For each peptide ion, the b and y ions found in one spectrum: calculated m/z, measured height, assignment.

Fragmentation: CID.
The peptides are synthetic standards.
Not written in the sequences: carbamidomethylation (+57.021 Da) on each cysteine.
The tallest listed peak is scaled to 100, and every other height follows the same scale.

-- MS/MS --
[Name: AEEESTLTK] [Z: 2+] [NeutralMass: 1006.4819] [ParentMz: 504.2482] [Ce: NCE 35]
MZ	norm. int.	assignment
807.4094	100.0	y7
201.0870	40.0	b2
678.3668	26.0	y6
549.3243	17.0	y5
459.1722	10.0	b4
330.1296	8.0	b3
404.2083	8.0	y7++
248.1605	7.0	y2
468.7296	7.0	y8++
462.2922	6.0	y4
361.2445	4.0	y3
760.3359	3.0	b7
861.3836	3.0	b8
546.2042	2.0	b5
147.1128	1.0	y1
647.2519	1.0	b6

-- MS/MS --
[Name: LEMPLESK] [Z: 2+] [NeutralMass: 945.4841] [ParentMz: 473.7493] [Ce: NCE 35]
MZ	norm. int.	assignment
704.3647	100.0	y6
243.1339	52.0	b2
573.3243	43.0	y5
374.1744	12.0	b3
352.6860	6.0	y6++
234.1448	5.0	y2
713.3538	5.0	b6
833.4073	5.0	y7

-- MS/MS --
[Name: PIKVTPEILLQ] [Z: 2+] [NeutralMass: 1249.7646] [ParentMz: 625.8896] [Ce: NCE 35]
MZ	norm. int.	assignment
539.3552	100.0	b5
712.4240	83.0	y6
1104.7028	78.0	b10
552.8550	75.0	b10++
991.6187	72.0	b9
496.3130	70.0	b9++
878.5346	53.0	b8
577.3632	24.0	y10++
260.1605	21.0	y2
1040.6350	14.0	y9
373.2445	13.0	y3
765.4505	13.0	b7
339.2391	10.0	b3
438.3075	10.0	b4
439.7709	10.0	b8++
912.5400	10.0	y8
813.4716	9.0	y7
486.3286	6.0	y4
211.1441	4.0	b2
383.2289	2.0	b7++
615.3712	2.0	y5
636.4079	2.0	b6
520.8212	1.0	y9++